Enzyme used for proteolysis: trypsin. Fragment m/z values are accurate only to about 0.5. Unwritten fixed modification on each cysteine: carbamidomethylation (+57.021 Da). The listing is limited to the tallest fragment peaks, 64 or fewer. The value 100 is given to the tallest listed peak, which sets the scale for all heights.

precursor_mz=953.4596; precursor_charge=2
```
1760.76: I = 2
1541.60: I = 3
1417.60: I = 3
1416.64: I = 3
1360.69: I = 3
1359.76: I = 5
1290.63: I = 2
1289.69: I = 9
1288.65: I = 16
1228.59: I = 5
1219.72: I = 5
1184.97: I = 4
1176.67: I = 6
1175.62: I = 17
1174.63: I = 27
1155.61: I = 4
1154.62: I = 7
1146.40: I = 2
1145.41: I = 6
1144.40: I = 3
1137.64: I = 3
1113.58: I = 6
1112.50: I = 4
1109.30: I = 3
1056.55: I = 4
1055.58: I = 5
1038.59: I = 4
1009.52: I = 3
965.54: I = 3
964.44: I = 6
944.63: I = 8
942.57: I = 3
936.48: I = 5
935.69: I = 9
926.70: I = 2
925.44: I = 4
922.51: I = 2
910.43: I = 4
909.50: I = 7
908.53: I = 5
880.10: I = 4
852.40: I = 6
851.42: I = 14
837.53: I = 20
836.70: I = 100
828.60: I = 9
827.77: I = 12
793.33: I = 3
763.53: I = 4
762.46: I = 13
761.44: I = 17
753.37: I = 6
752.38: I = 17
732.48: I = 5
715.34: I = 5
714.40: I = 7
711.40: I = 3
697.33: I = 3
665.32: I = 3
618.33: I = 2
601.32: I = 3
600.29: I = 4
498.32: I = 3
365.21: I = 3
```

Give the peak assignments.
665.32 [y5+], 752.38 [y6+ +S], 851.42 [y7+ +V], 964.44 [y8+ +I], 1174.63 [y10+ +PI], 1288.65 [y11+ +N], 1359.76 [y12+ +A], 836.70 [y15++ +PNT], 880.10 [y16++ +S], 618.33 [b6+], 732.48 [b7+ +N], 942.57 [b9+ +PI], 1055.58 [b10+ +I], 1154.62 [b11+ +V], 600.29 [b6-H2O+], 714.40 [b7-H2O+], 925.44 [b9-NH3+], 1038.59 [b10-NH3+], 1137.64 [b11-NH3+], 944.63 [precursor-H2O++], 753.37 [y6+ isotope], 852.40 [y7+ isotope], 965.54 [y8+ isotope], 1056.55 [b10+ isotope], 1155.61 [b11+ isotope], 1175.62 [y10+ isotope], 1289.69 [y11+ isotope], 1360.69 [y12+ isotope]

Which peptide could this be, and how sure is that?
FSPNTANPIIVSCGWDK, probability 99%

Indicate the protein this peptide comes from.
Small ribosomal subunit protein RACK1 (CGI_10025934, K1RV41), residues 156 to 172; the same sequence is also encoded elsewhere (other genes: 5).

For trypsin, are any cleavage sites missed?
None.

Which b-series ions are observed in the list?
b6, b7, b9, b10 and b11.

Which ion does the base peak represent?
Peak m/z 836.70 -> y15++: the last 15 residues (PNTANPIIVSCGWDK), charge 2+.